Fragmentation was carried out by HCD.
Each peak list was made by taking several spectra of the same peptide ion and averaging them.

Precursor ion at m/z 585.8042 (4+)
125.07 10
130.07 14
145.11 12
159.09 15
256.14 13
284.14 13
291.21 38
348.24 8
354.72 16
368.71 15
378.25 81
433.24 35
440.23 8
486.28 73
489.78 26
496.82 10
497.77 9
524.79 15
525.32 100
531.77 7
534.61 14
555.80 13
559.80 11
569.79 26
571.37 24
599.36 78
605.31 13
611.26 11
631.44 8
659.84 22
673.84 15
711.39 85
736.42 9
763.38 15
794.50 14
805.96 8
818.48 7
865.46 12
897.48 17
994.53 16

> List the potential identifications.
#1 [iTRAQ4plex]-NLNLHELC[Carbamidomethyl]AHPWWFSK[iTRAQ4plex]	high

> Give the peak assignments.
145.11 (whole tag), 159.09 (imm. W), 256.14 (int(PW-28)), 284.14 (int(PW)), 291.21 (y1), 368.71 (b5(2+)), 378.25 (y2), 433.24 (b6(2+)), 440.23 (y5-18(2+)), 486.28 (b3), 489.78 (b7(2+)), 497.77 (y6(2+)), 525.32 (y3), 569.79 (b8(2+)), 571.37 (a4), 599.36 (b4), 605.31 (b9(2+)), 673.84 (b10(2+)), 711.39 (y4), 736.42 (b5), 865.46 (b6), 897.48 (y5), 994.53 (y6)

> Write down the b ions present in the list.
b3, b4, b5, b6, b7, b8, b9 and b10.

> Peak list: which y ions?
y1, y2, y3, y4, y5 and y6.

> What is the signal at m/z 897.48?
The peak at m/z 897.48 comes from y5, that is, the last 5 residues (WWFSK), charge 1+.